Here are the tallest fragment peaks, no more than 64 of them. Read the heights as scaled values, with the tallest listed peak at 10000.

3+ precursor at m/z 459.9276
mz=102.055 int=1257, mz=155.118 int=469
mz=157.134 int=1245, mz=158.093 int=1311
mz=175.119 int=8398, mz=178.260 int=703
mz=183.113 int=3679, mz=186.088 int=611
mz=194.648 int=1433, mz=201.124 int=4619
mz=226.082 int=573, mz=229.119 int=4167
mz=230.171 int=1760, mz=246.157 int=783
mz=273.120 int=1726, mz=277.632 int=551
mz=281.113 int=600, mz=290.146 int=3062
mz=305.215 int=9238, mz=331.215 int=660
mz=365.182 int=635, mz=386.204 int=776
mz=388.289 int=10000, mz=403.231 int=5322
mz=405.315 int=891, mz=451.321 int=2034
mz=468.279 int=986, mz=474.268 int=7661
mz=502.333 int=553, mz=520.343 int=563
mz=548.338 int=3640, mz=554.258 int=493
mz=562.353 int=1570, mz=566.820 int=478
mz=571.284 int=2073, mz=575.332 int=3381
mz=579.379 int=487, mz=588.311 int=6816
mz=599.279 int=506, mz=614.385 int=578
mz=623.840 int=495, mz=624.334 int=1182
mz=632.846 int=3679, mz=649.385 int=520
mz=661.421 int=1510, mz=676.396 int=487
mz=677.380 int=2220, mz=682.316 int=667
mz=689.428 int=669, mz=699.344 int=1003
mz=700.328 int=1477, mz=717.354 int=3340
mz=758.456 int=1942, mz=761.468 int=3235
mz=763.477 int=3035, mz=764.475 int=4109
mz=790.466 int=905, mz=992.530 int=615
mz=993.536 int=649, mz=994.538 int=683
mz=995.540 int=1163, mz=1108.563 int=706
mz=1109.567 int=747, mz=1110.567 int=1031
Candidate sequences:
* LDK[+304.2071]ENAIDR (possible)
* LDK[+304.2071]ENALDR (possible)
Measured neutral mass: 1376.761 Da
Fragment ions under the best match: 102.06 immonium E, 158.09 y1-17, 175.12 y1, 186.09 int NA, 201.12 a2, 229.12 b2, 273.12 y2-17, 290.15 y2, 305.22 cleaved tag, 331.22 b3(2+), 386.20 y3-17, 403.23 y3, 474.27 y4, 520.34 int DK[+304.2071]-28, 548.34 int DK[+304.2071], 562.35 int K[+304.2071]E, 566.82 y7-17(2+), 571.28 y5-17, 575.33 y7(2+), 588.31 y5, 623.84 y8-18(2+), 624.33 y8-17(2+), 632.85 y8(2+), 661.42 b3, 676.40 int K[+304.2071]EN, 677.38 int DK[+304.2071]E, 699.34 y6-18, 700.33 y6-17, 717.35 y6, 790.47 b4

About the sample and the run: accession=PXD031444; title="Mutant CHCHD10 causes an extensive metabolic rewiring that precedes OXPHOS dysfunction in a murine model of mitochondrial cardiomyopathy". The sample was sourced from Mus musculus. Digestion was done with trypsin. Instrument and fragmentation method: Orbitrap Fusion Lumos, HCD.